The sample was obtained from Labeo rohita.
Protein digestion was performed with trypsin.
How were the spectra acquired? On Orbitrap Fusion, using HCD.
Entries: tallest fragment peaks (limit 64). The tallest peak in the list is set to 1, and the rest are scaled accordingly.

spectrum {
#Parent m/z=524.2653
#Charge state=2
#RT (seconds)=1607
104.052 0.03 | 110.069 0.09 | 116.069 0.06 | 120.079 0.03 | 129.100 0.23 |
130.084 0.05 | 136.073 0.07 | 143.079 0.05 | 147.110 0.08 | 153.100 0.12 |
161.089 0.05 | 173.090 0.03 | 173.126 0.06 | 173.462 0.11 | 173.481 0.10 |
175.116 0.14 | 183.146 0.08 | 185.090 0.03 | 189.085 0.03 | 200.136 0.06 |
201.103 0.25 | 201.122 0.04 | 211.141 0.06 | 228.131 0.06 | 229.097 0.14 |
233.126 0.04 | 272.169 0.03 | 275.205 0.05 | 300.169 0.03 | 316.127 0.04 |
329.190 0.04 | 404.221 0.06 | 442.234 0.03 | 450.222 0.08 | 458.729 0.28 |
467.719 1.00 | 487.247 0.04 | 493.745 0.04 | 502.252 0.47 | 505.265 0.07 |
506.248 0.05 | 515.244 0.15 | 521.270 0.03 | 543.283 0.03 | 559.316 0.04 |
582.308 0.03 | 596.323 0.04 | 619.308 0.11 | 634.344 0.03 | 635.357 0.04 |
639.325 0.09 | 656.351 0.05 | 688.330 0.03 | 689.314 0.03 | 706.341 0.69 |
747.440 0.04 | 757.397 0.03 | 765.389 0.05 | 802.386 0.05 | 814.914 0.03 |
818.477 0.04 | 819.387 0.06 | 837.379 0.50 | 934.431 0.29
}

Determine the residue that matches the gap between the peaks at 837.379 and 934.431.
For a gap of 97.052, the match is proline (P), with residue mass 97.053.

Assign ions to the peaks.
104.052: M immonium | 173.090: int TA | 175.116: y(1) | 183.146: a(2) | 201.103: int PM-CO | 211.141: b(2) | 229.097: int PM | 316.127: int PMS | 329.190: y(3)-H2O | 404.221: y(4) | 467.719: y(9)++ | 505.265: y(5) | 619.308: y(6) | 688.330: y(7)-H2O | 689.314: y(7)-NH3 | 706.341: y(7) | 837.379: y(8) | 934.431: y(9)

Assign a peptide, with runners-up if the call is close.
IPMSNTGTAR
Conf.: 0.99

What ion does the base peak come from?
Peak m/z 467.719 -> y(9)++: the last 9 residues (PMSNTGTAR), charge 2+.

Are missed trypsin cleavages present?
Missed cleavages: none.